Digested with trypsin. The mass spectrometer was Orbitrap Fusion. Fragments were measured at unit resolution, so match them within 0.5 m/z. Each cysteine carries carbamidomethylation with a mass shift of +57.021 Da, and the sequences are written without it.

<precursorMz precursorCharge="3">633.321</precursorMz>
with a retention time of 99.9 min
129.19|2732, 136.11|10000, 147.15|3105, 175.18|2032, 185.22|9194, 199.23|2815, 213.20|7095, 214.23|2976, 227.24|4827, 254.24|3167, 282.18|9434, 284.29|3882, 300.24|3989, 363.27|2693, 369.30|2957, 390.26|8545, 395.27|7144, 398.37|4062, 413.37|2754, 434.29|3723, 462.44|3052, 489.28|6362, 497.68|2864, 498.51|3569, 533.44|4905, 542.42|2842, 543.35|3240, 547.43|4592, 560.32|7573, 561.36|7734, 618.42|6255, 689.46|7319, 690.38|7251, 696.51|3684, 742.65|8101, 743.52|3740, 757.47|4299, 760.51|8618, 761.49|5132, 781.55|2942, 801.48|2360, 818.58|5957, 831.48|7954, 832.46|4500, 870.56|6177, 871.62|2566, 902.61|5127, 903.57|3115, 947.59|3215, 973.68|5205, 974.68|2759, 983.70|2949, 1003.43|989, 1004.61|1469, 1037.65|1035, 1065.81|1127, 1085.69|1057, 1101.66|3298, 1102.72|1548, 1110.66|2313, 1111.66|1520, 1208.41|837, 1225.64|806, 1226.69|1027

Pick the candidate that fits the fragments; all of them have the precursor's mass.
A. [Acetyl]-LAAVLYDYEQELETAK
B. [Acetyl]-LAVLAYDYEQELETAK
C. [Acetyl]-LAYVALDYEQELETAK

C: [Acetyl]-LAYVALDYEQELETAK. b and y ions matched: 10 for A, 10 for B and 13 for C.

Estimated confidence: 85%
Peaks accounted for:
y1 147.15
y5 561.36
y6 690.38
y7 818.58
y8 947.59
y9 1110.66
y10 1225.64
b2 227.24
b3 390.26
b4 489.28
b5 560.32
y1-H2O 129.19
y7-NH3 801.48
b5-H2O 542.42
b13-H2O++ 781.55
a2 199.23
imm Y 136.11
y9 13C 1111.66